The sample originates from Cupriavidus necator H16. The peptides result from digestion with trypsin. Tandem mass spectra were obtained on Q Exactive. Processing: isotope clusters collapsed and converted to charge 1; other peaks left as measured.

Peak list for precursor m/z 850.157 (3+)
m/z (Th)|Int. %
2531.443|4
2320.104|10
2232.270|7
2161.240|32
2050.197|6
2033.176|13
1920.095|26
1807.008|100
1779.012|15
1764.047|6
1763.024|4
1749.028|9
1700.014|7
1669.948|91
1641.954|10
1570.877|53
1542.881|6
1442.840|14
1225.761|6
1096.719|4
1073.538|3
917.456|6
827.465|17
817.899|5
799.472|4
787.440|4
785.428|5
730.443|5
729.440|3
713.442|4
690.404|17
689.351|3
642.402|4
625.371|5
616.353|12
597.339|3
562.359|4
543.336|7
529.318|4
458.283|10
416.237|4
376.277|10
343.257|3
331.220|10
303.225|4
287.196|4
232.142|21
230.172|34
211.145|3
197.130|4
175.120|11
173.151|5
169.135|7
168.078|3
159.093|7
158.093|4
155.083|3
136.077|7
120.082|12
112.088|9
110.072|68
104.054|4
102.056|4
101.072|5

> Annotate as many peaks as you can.
343.257 = b1 +[+229.1629]-L, 458.283 = b2 +D, 529.318 = b3 +A, 1096.719 = b6 +PLK[+229.1629], 1225.761 = b7 +E, 1570.877 = b10 +TDE, 1669.948 = b11 +V, 1807.008 = b12 +H, 1920.095 = b13 +I, 2033.176 = b14 +L, 2161.240 = b15 +Q, 2232.270 = b16 +A, 1542.881 = a10, 1641.954 = a11, 1779.012 = a12, 211.145 = int(PL), 101.072 = imm(Q), 102.056 = imm(E), 110.072 = imm(H), 230.172 = intact tag

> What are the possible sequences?
[+229.1629]-LDAPLK[+229.1629]ETDEVHILQALAGG, 90%

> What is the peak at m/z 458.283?
Peak m/z 458.283 -> b2: the first 2 residues (LD), charge 1+.

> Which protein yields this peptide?
MoaD/ThiS family protein (H16_B2249, Q0JYZ3), residues 67 to 86.

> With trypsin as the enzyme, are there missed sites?
The chain stayed uncut after K6, which makes 1.